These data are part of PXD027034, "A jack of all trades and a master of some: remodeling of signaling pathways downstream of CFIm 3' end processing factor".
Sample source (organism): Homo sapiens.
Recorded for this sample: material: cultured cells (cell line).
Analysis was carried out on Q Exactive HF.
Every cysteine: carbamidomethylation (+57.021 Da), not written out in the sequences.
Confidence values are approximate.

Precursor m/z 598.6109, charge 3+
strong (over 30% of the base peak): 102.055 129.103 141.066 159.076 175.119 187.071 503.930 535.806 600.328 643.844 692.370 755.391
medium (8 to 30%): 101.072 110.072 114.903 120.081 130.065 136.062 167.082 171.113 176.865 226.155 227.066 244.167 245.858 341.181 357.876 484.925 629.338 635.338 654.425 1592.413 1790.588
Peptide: unassigned